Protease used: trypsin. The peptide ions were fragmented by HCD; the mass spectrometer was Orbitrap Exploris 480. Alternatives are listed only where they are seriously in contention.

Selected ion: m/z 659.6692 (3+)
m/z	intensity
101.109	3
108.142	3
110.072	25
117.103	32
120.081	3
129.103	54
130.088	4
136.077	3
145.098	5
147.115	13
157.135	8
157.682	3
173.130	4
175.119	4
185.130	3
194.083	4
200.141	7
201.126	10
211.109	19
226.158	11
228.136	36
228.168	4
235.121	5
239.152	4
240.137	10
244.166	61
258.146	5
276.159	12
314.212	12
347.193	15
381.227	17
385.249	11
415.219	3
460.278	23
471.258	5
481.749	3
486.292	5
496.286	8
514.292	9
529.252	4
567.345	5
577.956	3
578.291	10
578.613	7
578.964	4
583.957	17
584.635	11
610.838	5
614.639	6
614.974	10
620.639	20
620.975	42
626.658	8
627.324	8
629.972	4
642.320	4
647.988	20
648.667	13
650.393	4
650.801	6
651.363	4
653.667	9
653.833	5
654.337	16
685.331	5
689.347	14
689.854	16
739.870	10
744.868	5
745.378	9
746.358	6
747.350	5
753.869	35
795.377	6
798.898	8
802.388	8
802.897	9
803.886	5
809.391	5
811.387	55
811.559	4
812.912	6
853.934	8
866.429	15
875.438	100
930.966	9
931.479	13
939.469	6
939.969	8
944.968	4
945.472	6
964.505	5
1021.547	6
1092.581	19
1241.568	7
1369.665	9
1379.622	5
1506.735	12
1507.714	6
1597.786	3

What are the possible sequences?
VQKDEAGRFSLSYDHPK (99%)

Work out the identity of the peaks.
101.109: imm(K), 110.072: imm(H), 120.081: imm(F), 129.103: y1-H2O, 130.088: y1-NH3, 136.077: imm(Y), 147.115: y1, 173.130: internal SL-CO, 200.141: a2, 201.126: internal SL, 211.109: b2-NH3, 226.158: y2-H2O, 228.136: b2, 235.121: internal HP, 244.166: y2, 381.227: y3, 471.258: b4, 583.957: y15+++, 653.667: p-H2O+++, 653.833: y11++, 689.347: y12++, 689.854: y12++ isotope, 744.868: y13-H2O++, 746.358: y6, 753.869: y13++, 798.898: b14++, 802.388: y14-H2O++, 802.897: y14-H2O++ isotope, 811.387: y14++, 866.429: y15-H2O++, 875.438: y15++, 930.966: y16-NH3++, 939.469: y16++, 939.969: y16++ isotope, 1506.735: y13